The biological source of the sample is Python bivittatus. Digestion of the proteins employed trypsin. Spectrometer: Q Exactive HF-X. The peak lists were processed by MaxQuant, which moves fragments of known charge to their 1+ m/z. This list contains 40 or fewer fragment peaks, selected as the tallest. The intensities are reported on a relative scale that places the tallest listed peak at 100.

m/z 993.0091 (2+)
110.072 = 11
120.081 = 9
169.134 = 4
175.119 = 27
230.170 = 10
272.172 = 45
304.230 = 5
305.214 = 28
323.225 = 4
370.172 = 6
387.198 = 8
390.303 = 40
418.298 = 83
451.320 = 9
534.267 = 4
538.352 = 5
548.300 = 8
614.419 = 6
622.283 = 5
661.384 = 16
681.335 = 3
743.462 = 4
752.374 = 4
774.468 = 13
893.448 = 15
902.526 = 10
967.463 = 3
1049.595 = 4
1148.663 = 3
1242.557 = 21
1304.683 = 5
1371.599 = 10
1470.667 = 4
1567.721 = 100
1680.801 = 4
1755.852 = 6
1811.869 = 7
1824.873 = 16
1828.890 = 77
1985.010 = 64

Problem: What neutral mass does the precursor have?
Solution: 1984.004 Da; that is (m/z − 1.00728) times 2.

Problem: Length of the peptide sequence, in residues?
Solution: It contains 15 residues.

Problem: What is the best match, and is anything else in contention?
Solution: (tmtpro)-LPVEGSMSQAFFPDR, probability 99%

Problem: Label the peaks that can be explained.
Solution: 120.081 Imm-F; 175.119 y1; 305.214 cleaved tag; 370.172 y3-NH3; 387.198 y3; 390.303 a1; 418.298 b1; 534.267 y4; 614.419 b3; 681.335 y5; 743.462 b4; 752.374 y6; 967.463 y8; 1242.557 y11; 1304.683 b10; 1371.599 y12; 1470.667 y13; 1567.721 y14; 1985.010 precursor

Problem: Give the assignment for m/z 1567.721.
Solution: mz=1567.721; ion=y14; description=the last 14 residues (PVEGSMSQAFFPDR), charge 1+

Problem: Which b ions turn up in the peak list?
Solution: b1, b3, b4 and b10.

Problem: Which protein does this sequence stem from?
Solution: LOW QUALITY PROTEIN: relA-associated inhibitor (PPP1R13L, A0A9F2QYS6), residues 51 to 65.

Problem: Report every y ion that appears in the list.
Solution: y1, y3, y4, y5, y6, y8, y11, y12, y13 and y14.